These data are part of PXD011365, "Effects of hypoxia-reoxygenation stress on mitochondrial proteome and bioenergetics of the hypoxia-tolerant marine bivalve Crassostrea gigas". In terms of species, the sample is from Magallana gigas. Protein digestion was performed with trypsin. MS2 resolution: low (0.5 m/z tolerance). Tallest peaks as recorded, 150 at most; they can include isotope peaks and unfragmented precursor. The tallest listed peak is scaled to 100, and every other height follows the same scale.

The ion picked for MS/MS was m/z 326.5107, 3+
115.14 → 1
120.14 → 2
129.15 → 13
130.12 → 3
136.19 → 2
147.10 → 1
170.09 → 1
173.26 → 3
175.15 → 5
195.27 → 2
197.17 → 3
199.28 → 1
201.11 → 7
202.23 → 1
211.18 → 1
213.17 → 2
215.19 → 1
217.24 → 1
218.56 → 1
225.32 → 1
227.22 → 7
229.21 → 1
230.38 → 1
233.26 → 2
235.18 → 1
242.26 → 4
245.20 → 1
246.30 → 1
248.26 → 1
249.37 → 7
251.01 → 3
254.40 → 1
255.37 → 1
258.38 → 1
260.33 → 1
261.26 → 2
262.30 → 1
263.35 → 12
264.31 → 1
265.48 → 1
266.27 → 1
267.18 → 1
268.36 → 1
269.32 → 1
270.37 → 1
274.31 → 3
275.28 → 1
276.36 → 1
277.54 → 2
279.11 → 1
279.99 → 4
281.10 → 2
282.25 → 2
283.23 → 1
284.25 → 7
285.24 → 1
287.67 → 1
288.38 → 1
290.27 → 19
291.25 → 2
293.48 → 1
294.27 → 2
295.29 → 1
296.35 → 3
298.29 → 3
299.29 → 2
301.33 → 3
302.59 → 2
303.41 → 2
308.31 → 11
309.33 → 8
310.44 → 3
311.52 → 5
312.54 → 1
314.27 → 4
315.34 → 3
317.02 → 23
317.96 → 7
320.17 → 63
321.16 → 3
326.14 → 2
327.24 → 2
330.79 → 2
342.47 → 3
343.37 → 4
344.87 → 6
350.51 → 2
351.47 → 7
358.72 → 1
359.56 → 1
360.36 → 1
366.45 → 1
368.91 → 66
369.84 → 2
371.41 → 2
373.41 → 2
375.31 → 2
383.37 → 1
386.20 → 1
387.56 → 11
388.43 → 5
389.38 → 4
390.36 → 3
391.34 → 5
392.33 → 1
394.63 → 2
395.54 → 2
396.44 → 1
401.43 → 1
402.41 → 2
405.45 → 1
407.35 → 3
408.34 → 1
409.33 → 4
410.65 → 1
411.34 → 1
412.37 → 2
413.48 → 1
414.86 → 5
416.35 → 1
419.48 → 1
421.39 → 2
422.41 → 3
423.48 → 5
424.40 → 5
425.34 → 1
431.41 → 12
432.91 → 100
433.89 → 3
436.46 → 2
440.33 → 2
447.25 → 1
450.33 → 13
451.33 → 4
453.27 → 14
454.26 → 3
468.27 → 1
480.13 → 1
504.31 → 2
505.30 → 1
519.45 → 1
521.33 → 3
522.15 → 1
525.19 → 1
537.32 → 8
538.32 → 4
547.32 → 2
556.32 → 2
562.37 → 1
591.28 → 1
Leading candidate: LKPWYDR (99%)
Calculated mass: 976.5131 Da | Precursor error: -2.8 ppm | Matched intensity: 43% | Bond coverage: 6 of 6 | Measured neutral mass: 976.510 Da | Stretches of unproven order: none
Interpreted peaks: 432.91: y6²⁺; 368.91: y5²⁺; 320.17: y4²⁺; 290.27: y2; 453.27: y3; 263.35: b4²⁺; 175.15: y1; 242.26: b2; 454.26: y3 M+1